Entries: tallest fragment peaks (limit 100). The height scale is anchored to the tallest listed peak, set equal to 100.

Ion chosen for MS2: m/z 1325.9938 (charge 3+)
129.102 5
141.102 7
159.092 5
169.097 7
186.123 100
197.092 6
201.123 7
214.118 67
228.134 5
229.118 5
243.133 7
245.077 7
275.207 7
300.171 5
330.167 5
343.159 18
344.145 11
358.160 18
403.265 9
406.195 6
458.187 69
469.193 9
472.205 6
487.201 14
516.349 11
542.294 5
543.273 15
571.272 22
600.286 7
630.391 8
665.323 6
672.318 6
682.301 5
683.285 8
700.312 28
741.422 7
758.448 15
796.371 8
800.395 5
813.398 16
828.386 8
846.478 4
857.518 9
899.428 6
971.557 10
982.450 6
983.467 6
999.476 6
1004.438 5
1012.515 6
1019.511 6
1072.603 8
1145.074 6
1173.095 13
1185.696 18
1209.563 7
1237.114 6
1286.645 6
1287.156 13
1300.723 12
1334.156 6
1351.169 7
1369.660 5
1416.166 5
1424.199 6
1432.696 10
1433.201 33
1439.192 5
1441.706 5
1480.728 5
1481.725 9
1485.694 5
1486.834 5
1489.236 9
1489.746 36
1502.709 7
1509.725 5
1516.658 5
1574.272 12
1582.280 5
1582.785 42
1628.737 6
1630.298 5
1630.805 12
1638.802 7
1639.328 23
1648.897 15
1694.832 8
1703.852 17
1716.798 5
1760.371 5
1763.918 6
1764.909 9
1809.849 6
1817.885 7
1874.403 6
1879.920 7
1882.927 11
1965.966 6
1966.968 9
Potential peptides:
1. NVEDIELWLYEVEGHLASDDYGKDLTNVQNLQKK (near certain)
Mods: none
Calculated monoisotopic mass: 3974.9538 Da
Precursor mass error: +1.5 ppm
Protein match: Spectrin alpha chain, non-erythrocytic 1 (SPTAN1, Q13813)
Taxon: Homo sapiens
Order not fixed by the main ion series: N1-V2, E13-A17, S18-D19, Y21-K23
Peak identities: {"186.12": "a2", "458.19": "b4", "214.12": "b2", "700.31": "b6", "571.27": "b5", "343.16": "b3", "1185.70": "y10", "358.16": "internal-EDI", "813.40": "b7", "758.45": "y6", "1648.90": "y14", "543.27": "a5", "487.20": "internal-EDIE", "1287.16": "y23 2+ 13C", "1630.81": "y28-NH3 2+ 13C", "1300.72": "y11", "516.35": "y4", "344.15": "internal-VED", "1432.70": "y25 2+", "971.56": "y8", "1966.97": "y17 13C", "1764.91": "y15 13C", "857.52": "y7", "1489.24": "y26 2+", "403.27": "y3", "1694.83": "y29-NH3 2+", "683.29": "b6-NH3", "1072.60": "y9", "630.39": "y5", "796.37": "b7-NH3", "1351.17": "y24 2+", "201.12": "internal-VE-CO", "245.08": "internal-ED", "741.42": "y6-NH3", "1638.80": "y28 2+", "243.13": "internal-IE", "275.21": "y2", "406.20": "internal-LYE", "1424.20": "y25-NH3 2+", "1763.92": "y15", "982.45": "b8-NH3", "1965.97": "y17", "197.09": "b2-NH3", "672.32": "a6", "1237.11": "y22 2+", "999.48": "b8", "1286.65": "y23 2+", "1480.73": "y26-NH3 2+", "228.13": "internal-VQ", "1630.30": "y28-NH3 2+", "542.29": "internal-IELW", "159.09": "imm(W)", "682.30": "b6-H2O", "1582.28": "y27 2+", "129.10": "y1-H2O", "229.12": "internal-VE", "330.17": "internal-DLT", "300.17": "internal-LW"}

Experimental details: The sample derives from Homo sapiens. Recorded for this sample: clinical group: histologically normal; time: fetal; material: testis; extract: basic reversed-phase peptide fractionation; method: basic reversed-phase fractionation, LTQ Orbitrap Elite; fraction: 10. Digestion: trypsin. Fragmentation was carried out by HCD.